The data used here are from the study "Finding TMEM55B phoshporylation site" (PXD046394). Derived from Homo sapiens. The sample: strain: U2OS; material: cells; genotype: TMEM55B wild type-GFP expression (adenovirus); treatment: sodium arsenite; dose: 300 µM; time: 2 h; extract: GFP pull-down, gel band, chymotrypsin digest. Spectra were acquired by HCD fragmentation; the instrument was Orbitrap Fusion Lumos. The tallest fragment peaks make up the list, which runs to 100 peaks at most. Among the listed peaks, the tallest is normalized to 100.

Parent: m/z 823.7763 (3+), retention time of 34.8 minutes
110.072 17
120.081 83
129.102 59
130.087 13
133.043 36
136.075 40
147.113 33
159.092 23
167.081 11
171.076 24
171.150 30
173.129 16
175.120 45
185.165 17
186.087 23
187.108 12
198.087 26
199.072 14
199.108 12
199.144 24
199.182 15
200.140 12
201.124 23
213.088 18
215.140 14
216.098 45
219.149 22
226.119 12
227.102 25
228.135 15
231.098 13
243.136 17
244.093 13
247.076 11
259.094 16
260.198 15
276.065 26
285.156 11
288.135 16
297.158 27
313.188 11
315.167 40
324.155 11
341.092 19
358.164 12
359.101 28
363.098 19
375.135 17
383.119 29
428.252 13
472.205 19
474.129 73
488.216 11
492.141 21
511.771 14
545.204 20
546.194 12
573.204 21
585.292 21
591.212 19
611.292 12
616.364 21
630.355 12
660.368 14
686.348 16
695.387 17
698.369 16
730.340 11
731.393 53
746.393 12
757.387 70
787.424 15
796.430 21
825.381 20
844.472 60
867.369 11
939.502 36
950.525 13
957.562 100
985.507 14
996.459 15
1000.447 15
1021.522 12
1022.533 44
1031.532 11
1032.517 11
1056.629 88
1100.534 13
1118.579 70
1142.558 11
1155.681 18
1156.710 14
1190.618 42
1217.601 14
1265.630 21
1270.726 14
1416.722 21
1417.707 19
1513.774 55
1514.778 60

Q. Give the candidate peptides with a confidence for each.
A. {"NTVLLTWKPPEPAPETPFIYR": "99%"}

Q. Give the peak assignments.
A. imm F 120.08 | imm Y 136.08 | imm W 159.09 | y1 175.12 | b2-H2O 198.09 | b2-NH3 199.07 | b2 216.10 | b3-H2O 297.16 | b3 315.17 | int. PPE 324.16 | b4 428.25 | y8²⁺ 511.77 | y5 695.39 | y13²⁺ 757.39 | y6 796.43 | y8 1022.53 | y10 1190.62 | y12 1416.72 | y13 1513.77 | y13+i 1514.78

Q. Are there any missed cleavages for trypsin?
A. The peptide contains none.

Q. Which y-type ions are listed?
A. y1, y5, y6, y8, y10, y12 and y13.